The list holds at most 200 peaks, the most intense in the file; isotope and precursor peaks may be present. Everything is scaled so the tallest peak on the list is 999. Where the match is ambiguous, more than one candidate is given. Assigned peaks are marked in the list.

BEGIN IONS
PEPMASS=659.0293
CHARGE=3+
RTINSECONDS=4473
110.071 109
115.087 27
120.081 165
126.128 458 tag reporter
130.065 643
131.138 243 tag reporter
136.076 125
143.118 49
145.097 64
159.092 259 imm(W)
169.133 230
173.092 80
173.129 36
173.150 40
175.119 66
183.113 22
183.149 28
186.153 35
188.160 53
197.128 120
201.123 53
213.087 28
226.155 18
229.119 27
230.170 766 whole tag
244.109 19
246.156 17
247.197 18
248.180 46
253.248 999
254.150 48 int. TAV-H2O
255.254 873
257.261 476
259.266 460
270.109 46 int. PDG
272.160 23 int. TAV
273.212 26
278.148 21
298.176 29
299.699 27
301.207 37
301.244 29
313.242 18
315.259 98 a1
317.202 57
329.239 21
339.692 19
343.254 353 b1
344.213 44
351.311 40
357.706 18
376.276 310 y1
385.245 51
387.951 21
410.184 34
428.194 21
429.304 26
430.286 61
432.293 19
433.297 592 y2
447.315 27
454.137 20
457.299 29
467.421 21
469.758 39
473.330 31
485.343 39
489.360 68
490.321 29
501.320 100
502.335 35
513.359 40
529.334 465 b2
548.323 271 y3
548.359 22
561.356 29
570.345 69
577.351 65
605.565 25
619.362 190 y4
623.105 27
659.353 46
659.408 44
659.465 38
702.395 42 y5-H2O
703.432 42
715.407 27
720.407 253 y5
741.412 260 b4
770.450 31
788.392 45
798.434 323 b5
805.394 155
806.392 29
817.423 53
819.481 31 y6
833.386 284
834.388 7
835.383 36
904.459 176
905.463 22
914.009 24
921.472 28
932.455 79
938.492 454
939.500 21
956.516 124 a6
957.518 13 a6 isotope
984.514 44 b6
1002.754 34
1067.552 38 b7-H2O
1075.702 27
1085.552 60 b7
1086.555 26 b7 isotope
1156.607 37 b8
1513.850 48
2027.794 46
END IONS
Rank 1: (tmt)-LWPDGWTAVTADGK(tmt)
P(correct): 99%
Not ruled out: nothing close
Modified residues: a TMT 6/10/11-plex tag on the N-terminus and a TMT 6/10/11-plex tag on K14
Theoretical neutral mass: 1974.0617 Da
Precursor mass error: +2.2 ppm
Bonds covered: 12 of 13
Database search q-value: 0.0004
Source protein: Methionine aminopeptidase (KIW84_076421, A0A9D4ZZE9)
Protein positions: 362-375

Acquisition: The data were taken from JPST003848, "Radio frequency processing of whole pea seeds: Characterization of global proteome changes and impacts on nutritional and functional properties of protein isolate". Source species: Lathyrus oleraceus subsp. oleraceus. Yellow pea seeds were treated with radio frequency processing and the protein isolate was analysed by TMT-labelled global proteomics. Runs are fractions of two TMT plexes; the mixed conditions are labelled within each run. Sample details: material: seed protein isolate. The peptides come from proteins digested with trypsin. For these measurements the instrument was Q Exactive.